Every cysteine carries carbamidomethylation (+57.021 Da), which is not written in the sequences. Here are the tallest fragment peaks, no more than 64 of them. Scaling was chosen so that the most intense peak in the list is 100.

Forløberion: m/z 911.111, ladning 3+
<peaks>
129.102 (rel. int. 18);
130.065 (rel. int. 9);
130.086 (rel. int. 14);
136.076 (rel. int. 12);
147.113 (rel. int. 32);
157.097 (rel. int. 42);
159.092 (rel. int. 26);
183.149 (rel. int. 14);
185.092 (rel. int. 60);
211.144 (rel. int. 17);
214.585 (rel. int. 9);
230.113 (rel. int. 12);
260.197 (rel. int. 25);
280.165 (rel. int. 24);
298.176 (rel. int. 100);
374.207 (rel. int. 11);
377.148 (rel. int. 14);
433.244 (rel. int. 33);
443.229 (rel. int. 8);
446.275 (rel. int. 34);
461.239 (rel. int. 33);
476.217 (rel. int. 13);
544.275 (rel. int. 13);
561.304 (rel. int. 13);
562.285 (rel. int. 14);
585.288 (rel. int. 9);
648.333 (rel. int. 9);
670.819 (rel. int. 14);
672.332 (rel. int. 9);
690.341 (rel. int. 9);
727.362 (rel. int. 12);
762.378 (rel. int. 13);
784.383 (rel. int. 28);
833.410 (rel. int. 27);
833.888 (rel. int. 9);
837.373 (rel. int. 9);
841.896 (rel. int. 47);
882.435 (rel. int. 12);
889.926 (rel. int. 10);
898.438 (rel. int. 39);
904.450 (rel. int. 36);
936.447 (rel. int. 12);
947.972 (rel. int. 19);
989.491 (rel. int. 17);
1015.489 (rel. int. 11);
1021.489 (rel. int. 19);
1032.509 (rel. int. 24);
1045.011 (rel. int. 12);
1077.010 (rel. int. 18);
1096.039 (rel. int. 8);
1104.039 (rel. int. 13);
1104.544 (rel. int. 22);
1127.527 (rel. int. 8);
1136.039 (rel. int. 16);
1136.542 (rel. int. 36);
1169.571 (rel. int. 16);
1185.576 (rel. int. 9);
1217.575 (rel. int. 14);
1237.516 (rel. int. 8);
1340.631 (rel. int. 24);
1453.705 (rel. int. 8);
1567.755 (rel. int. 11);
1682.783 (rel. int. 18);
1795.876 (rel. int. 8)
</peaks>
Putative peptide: SPLYTQM(ox)VLN(deam)NVGQYAATPGSDFLK [moderate] / SPLYTQM(ox)VLNN(deam)VGQYAATPGSDFLK [very weak]
The fragments leave the site open.
Peak annotations under the best match:
<peaks>
129.102 (rel. int. 18) <y1-H2O>;
130.065 (rel. int. 9) <?>;
130.086 (rel. int. 14) <y1-NH3>;
136.076 (rel. int. 12) <imm Y>;
147.113 (rel. int. 32) <y1>;
157.097 (rel. int. 42) <a2>;
159.092 (rel. int. 26) <?>;
183.149 (rel. int. 14) <int(PL-CO)>;
185.092 (rel. int. 60) <b2>;
211.144 (rel. int. 17) <int(PL)>;
214.585 (rel. int. 9) <?>;
230.113 (rel. int. 12) <int(TQ)>;
260.197 (rel. int. 25) <y2>;
280.165 (rel. int. 24) <b3-H2O>;
298.176 (rel. int. 100) <b3>;
374.207 (rel. int. 11) <?>;
377.148 (rel. int. 14) <int(TQM(ox))>;
433.244 (rel. int. 33) <a4>;
443.229 (rel. int. 8) <b4-H2O>;
446.275 (rel. int. 34) <?>;
461.239 (rel. int. 33) <b4>;
476.217 (rel. int. 13) <?>;
544.275 (rel. int. 13) <b5-H2O>;
561.304 (rel. int. 13) <?>;
562.285 (rel. int. 14) <b5>;
585.288 (rel. int. 9) <y11^2+>;
648.333 (rel. int. 9) <y6-H2O>;
670.819 (rel. int. 14) <?>;
672.332 (rel. int. 9) <b6-H2O>;
690.341 (rel. int. 9) <b6>;
727.362 (rel. int. 12) <y14^2+>;
762.378 (rel. int. 13) <?>;
784.383 (rel. int. 28) <y15^2+>;
833.410 (rel. int. 27) <?>;
833.888 (rel. int. 9) <?>;
837.373 (rel. int. 9) <b7>;
841.896 (rel. int. 47) <y16^2+>;
882.435 (rel. int. 12) <?>;
889.926 (rel. int. 10) <y17-NH3^2+>;
898.438 (rel. int. 39) <y17^2+>;
904.450 (rel. int. 36) <?>;
936.447 (rel. int. 12) <b8>;
947.972 (rel. int. 19) <y18^2+>;
989.491 (rel. int. 17) <y10-NH3>;
1015.489 (rel. int. 11) <?>;
1021.489 (rel. int. 19) <y19^2+>;
1032.509 (rel. int. 24) <b9-NH3>;
1045.011 (rel. int. 12) <?>;
1077.010 (rel. int. 18) <y20-NH3^2+>;
1096.039 (rel. int. 8) <?>;
1104.039 (rel. int. 13) <y21-CH4SO^2+>;
1104.544 (rel. int. 22) <y21-CH4SO^2+ iso1>;
1127.527 (rel. int. 8) <y21-NH3^2+>;
1136.039 (rel. int. 16) <y21^2+>;
1136.542 (rel. int. 36) <y21^2+ iso1>;
1169.571 (rel. int. 16) <y11>;
1185.576 (rel. int. 9) <y22-CH4SO^2+>;
1217.575 (rel. int. 14) <y22^2+>;
1237.516 (rel. int. 8) <?>;
1340.631 (rel. int. 24) <?>;
1453.705 (rel. int. 8) <y14>;
1567.755 (rel. int. 11) <y15>;
1682.783 (rel. int. 18) <y16>;
1795.876 (rel. int. 8) <y17>
</peaks>

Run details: Proteins extracted in Laemmli buffer with DTT, sonication, 95 °C, then urea; SDS-PAGE in-gel tryptic digest; label-free nanoLC-MS/MS on C18 with Q Exactive HF, data-dependent top-20 HCD; X!Tandem search against metagenomes. Experimental condition: organism: microbial mat metagenome (Epsilon- and Gammaproteobacteria); material: filamentous microbial biofilm; setting: shallow-water marine gas vent, about 3 m depth; extract: total protein, Laemmli buffer and urea, in-gel trypsin digest; method: label-free nanoLC-MS/MS, C18, Q Exactive HF, data-dependent acquisition. The protease used was trypsin.